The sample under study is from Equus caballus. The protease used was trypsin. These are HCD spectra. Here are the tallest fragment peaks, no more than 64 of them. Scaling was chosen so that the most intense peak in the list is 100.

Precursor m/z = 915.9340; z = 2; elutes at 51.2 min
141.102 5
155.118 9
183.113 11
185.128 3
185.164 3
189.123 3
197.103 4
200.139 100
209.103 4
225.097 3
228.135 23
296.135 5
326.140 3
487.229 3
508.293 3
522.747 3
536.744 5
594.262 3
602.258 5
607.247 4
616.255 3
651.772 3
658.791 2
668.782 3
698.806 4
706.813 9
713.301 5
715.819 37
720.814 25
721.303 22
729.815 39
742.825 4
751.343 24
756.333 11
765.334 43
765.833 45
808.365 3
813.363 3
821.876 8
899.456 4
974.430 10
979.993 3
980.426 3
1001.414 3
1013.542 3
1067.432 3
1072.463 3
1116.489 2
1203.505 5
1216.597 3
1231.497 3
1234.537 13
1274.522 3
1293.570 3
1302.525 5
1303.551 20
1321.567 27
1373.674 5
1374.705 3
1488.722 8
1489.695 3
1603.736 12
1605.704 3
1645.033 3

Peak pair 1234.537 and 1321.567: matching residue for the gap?
The gap is 87.030, which matches serine (S), residue mass 87.032.

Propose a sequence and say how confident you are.
NIDDGTSDRPYSHALVA
Confidence: very high

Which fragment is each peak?
AL internal at 185.128, y2 at 189.123, SH-CO internal at 197.103, a2 at 200.139, HA internal at 209.103, SH internal at 225.097, b2 at 228.135, SHA internal at 296.135, b6 at 616.255, b13-H2O^2 at 720.814, b13-NH3^2 at 721.303, b13^2 at 729.815, b14-H2O^2 at 756.333, b14^2 at 765.334, b14^2 iso1 at 765.833, b15-NH3^2 at 813.363, b15^2 at 821.876, b11 at 1234.537, a12 at 1293.570, b12-H2O at 1303.551, b12 at 1321.567, y13 at 1373.674, y15 at 1603.736

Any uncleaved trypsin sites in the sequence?
No, none.

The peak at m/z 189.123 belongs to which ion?
The peak at m/z 189.123 belongs to y2, i.e. the last 2 residues (VA), charge 1+.